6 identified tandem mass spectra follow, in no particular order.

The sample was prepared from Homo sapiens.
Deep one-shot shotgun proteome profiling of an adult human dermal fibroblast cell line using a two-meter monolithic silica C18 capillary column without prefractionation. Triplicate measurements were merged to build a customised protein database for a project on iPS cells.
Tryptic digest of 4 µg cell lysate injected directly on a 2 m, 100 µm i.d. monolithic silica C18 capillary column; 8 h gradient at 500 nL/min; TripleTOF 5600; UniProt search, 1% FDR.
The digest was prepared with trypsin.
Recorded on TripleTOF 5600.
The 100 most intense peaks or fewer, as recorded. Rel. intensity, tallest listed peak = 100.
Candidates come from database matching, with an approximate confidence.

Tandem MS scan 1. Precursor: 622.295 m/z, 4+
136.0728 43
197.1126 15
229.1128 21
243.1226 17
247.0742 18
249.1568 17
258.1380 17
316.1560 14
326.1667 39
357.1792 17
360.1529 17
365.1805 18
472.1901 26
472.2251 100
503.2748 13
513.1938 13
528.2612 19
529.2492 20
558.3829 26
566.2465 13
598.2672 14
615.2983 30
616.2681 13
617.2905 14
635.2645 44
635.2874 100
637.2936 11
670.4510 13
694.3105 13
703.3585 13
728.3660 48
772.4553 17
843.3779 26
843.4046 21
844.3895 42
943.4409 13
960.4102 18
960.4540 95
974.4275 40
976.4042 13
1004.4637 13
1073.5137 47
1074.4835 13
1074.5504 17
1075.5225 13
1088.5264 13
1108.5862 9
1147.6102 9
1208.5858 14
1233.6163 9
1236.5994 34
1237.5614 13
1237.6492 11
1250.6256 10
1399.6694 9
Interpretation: RAEDYPIDLYYLMDLSYSMK
How sure: good, 90%
Source protein: Integrin beta-1 (ITGB1, P05556)
Protein's organism: Homo sapiens
Assigned peaks: 365.1805 = y3, 728.3660 = y6, 843.4046 = y7, 974.4275 = y8, 472.2251 = b4, 635.2874 = b5, 960.4540 = b8, 1073.5137 = b9, 1236.5994 = b10, 1399.6694 = b11, 598.2672 = y5-17, 617.2905 = y10-17^2, 943.4409 = b8-17, 528.2612 = b9-18^2, 136.0728 = imm. Y

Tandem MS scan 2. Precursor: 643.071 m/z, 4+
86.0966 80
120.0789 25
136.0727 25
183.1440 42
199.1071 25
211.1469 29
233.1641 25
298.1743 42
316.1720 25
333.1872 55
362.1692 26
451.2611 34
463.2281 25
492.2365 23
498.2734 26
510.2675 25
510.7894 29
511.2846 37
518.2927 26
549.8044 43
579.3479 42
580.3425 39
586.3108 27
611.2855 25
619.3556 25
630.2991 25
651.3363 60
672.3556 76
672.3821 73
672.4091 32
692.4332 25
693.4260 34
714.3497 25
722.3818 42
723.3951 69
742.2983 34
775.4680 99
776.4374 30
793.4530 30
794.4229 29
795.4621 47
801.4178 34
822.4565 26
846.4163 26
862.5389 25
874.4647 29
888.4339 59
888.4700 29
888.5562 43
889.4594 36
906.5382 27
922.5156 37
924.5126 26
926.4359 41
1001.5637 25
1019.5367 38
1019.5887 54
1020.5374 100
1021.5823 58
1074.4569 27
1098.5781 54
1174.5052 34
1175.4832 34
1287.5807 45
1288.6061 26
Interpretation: VDFALSC(+57.02)HEDLLAPISEPIEWK
How sure: good, 90%
Source protein: Glutamine-dependent NAD(+) synthetase (NADSYN1, Q6IA69)
Protein's organism: Homo sapiens
Assigned peaks: 333.1872 = y2, 672.3821 = y5, 801.4178 = y6, 888.4339 = y7, 1098.5781 = y9, 549.8044 = y9^2, 362.1692 = b3, 1174.5052 = b10, 1287.5807 = b11, 316.1720 = y2-17, 86.0966 = imm. L/I, 120.0789 = imm. F

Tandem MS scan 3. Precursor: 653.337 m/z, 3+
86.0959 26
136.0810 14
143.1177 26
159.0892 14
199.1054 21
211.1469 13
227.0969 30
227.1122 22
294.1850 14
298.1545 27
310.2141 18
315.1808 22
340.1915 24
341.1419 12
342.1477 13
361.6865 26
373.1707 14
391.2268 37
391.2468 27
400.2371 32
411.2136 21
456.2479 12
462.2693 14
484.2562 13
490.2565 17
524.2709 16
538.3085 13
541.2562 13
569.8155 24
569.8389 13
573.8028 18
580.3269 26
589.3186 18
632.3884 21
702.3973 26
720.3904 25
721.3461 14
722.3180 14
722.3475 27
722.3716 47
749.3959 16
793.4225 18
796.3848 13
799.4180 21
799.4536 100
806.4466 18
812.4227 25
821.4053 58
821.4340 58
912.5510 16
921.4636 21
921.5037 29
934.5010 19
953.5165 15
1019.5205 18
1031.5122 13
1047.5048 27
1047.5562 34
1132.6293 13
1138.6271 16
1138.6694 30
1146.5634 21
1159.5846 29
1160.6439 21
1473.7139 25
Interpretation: GIWKPETPQDSSGLAPFK
How sure: good, 90%
Assigned peaks: 294.1850 = y2, 391.2268 = y3, 462.2693 = y4, 632.3884 = y6, 806.4466 = y8, 921.4636 = y9, 1146.5634 = y11, 573.8028 = y11^2, 1473.7139 = y14, 812.4227 = b7, 1031.5122 = y10-18, 1019.5205 = b9-18, 143.1177 = a2, 341.1419 = int. PQD, 86.0959 = imm. L/I, 159.0892 = imm. W

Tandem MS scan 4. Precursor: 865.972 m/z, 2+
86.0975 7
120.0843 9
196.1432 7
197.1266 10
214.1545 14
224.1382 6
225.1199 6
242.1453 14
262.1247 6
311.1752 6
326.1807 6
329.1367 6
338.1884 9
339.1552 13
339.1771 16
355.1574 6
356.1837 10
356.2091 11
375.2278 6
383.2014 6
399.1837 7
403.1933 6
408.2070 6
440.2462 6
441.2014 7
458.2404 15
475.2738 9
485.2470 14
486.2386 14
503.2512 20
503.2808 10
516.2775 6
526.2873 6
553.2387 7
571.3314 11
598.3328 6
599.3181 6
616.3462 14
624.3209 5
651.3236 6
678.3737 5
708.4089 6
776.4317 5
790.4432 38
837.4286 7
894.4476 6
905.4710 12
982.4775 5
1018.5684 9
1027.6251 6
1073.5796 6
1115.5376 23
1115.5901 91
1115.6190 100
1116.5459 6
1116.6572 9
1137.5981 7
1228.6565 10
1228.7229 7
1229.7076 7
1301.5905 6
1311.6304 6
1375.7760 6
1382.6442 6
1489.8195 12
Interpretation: QLNFIPIDLGSLSSAR
How sure: good, 90%
Source protein: Metalloreductase STEAP2 (STEAP2, Q8NFT2)
Protein's organism: Homo sapiens
Assigned peaks: 790.4432 = y8, 905.4710 = y9, 1018.5684 = y10, 1115.6190 = y11, 1228.7229 = y12, 1375.7760 = y13, 1489.8195 = y14, 242.1453 = b2, 616.3462 = b5, 403.1933 = y4-17, 516.2775 = y5-17, 224.1382 = b2-18, 225.1199 = b2-17, 338.1884 = b3-18, 485.2470 = b4-18, 486.2386 = b4-17, 598.3328 = b5-18, 599.3181 = b5-17, 214.1545 = a2, 86.0975 = imm. L/I, 120.0843 = imm. F

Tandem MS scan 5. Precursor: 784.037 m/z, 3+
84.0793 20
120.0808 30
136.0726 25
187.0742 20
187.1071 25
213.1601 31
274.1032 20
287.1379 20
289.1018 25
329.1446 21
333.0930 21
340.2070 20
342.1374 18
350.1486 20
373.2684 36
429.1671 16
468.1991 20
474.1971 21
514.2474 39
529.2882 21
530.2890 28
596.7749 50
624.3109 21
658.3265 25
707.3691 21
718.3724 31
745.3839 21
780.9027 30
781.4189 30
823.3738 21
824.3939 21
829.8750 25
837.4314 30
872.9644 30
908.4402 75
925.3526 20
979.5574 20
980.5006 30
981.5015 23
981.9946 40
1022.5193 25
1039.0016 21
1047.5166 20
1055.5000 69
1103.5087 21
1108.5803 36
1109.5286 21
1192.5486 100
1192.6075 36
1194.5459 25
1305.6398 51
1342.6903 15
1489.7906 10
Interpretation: DGTDGC(+57.02)ALAALIHFYC(+57.02)PDVVR
How sure: good, 90%
Source protein: Calmodulin-regulated spectrin-associated protein 2 (CAMSAP2, Q08AD1)
Protein's organism: Homo sapiens
Assigned peaks: 908.4402 = y7, 1055.5000 = y8, 1192.5486 = y9, 596.7749 = y9^2, 1305.6398 = y10, 745.3839 = y12^2, 780.9027 = y13^2, 872.9644 = y15^2, 1039.0016 = y18^2, 274.1032 = b3, 1109.5286 = y20-17^2, 120.0808 = imm. F, 136.0726 = imm. Y

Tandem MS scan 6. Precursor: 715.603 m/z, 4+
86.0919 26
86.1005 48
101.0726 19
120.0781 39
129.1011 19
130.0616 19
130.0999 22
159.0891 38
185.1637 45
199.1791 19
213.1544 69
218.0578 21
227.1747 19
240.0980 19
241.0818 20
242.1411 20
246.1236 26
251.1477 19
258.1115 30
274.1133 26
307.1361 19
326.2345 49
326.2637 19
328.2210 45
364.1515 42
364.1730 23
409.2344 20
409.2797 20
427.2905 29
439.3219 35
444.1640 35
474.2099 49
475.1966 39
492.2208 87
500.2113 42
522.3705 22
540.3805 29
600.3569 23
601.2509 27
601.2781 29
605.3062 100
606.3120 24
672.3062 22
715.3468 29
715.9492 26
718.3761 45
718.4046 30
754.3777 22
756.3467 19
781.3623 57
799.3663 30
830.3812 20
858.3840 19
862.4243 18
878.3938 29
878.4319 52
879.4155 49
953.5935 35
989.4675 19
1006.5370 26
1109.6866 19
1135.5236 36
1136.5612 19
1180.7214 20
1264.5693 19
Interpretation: VILITPTPLC(+57.02)ETAWEEQC(+57.02)IIQGC(+57.02)K
How sure: good, 90%
Source protein: Isoamyl acetate-hydrolyzing esterase 1 homolog (IAH1, Q2TAA2)
Protein's organism: Homo sapiens
Assigned peaks: 492.2208 = y4, 605.3062 = y5, 718.4046 = y6, 878.4319 = y7, 1135.5236 = y9, 1264.5693 = y10, 439.3219 = b4, 540.3805 = b5, 129.1011 = y1-18, 474.2099 = y4-18, 475.1966 = y4-17, 989.4675 = y8-17, 522.3705 = b5-18, 185.1637 = a2, 328.2210 = int. LIT, 672.3062 = int. PLC(+57.02)ETA, 101.0726 = imm. Q, 159.0891 = imm. W, 606.3120 = y5 isotope